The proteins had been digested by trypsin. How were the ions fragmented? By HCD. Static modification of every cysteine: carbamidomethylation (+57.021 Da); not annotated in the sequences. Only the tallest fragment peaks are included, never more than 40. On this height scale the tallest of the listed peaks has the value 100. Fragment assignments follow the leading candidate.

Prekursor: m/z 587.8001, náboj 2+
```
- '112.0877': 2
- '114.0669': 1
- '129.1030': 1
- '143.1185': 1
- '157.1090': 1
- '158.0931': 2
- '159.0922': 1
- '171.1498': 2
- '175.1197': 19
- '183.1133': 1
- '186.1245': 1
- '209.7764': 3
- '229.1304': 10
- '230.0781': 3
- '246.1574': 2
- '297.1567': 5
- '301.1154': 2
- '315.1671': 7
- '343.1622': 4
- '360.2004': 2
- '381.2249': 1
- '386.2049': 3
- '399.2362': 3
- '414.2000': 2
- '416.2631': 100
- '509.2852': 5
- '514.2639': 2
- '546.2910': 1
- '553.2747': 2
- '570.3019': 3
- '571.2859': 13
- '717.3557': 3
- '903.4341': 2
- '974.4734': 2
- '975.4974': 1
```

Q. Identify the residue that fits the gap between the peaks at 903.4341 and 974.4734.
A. Difference 71.0393, in line with alanine (A) (residue mass 71.0371).

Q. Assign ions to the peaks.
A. 175.12 is y1; 360.20 is y3; 717.36 is y6; 903.43 is y7; 974.47 is y8; 157.11 is y1-H2O; 158.09 is y1-NH3; 570.30 is y5-H2O; 571.29 is y5-NH3; 183.11 is b2-H2O; 301.12 is int. DQG; 414.20 is int. IDQG; 112.09 is R-NH3 immonium; 159.09 is W immonium

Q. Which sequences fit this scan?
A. LSAWEIDQGR
ID confidence: 99%
Could also be: n/a

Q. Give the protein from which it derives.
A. Medium-chain specific acyl-CoA dehydrogenase, mitochondrial (Mcad, Q9VSA3), residues 335 to 344.